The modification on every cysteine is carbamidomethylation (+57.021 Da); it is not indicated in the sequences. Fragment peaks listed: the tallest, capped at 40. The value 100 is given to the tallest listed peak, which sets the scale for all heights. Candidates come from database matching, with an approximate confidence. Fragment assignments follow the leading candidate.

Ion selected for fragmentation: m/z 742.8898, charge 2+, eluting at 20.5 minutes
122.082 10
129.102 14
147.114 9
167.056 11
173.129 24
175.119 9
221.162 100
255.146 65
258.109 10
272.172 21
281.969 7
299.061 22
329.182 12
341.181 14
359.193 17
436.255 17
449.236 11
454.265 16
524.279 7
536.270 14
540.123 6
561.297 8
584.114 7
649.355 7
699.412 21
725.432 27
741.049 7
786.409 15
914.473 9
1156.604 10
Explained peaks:
| m/z | ion |
|---|---|
| 129.102 | y1-H2O |
| 147.114 | y1 |
| 173.129 | a2 |
| 329.182 | b3 |
| 449.236 | y4 |
| 536.270 | y5 |
| 649.355 | y6 |
| 786.409 | y7 |
| 914.473 | y8 |
| 1156.604 | y10 |
Hits:
1) SLQELQHLSSSQK (99%)
Mods: none
Elemental formula: C62H105N19O23
Precursor mass error: +1.3 ppm
Matched intensity: 24%
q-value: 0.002
Residues the ladder does not order: S1-Q3, E4-L5, S10-Q12

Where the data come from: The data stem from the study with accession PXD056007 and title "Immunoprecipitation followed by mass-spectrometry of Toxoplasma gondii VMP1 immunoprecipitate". Species sampled: Toxoplasma gondii RH. Conditions of this sample: strain: RH TIR1; material: tachyzoites grown in human foreskin fibroblasts; genotype: VMP1 auxin-inducible degron, HA-tagged; treatment: no auxin (IAA); time: 48 h post-infection; extract: anti-HA immunoprecipitate. Proteolysis: trypsin. The spectra come from Q Exactive HF, and fragmentation was by HCD.